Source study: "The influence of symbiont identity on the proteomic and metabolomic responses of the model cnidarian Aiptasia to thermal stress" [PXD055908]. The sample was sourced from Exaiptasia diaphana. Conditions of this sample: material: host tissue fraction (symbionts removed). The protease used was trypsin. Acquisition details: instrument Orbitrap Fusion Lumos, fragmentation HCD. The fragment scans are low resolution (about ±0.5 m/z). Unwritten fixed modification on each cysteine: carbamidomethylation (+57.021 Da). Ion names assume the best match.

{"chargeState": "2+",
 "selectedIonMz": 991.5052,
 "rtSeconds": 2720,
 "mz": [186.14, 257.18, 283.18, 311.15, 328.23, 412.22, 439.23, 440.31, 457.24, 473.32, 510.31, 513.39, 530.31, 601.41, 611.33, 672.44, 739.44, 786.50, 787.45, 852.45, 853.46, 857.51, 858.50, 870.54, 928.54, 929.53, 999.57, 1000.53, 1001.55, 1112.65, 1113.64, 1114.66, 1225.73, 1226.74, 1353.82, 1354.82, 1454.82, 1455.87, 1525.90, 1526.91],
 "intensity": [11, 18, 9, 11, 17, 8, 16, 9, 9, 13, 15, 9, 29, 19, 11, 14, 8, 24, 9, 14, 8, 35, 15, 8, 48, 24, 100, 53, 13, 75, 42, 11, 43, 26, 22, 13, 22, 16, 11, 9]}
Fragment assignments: 473.32 y4; 530.31 y5 +G; 601.41 y6 +A; 672.44 y7 +A; 786.50 y8 +N; 857.51 y9 +A; 928.54 y10 +A; 999.57 y11 +A; 1112.65 y12 +I; 1225.73 y13 +L; 1353.82 y14 +Q; 1454.82 y15 +T; 1525.90 y16 +A; 457.24 b5; 870.54 b9; 513.39 y5-17; 311.15 b4-18; 439.23 b5-18; 510.31 b6-18; 611.33 b7-18; 739.44 b8-18; 852.45 b9-18; 787.45 y8 M+1; 858.50 y9 M+1; 929.53 y10 M+1; 1000.53 y11 M+1; 1113.64 y12 M+1; 1226.74 y13 M+1; 1354.82 y14 M+1; 1455.87 y15 M+1; 1526.91 y16 M+1
Hits:
  EAAGQATQLIAAANAAGPSNR [high]
Modifications: none; Molecular formula: C81H136N28O30; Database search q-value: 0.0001; From protein: Talin (A0A913YQ65); Position in protein: 946-966; Protein's organism: Exaiptasia diaphana; Measured neutral mass: 1980.996 Da; Residues whose order the peaks leave open: E1-Q5, P18-R21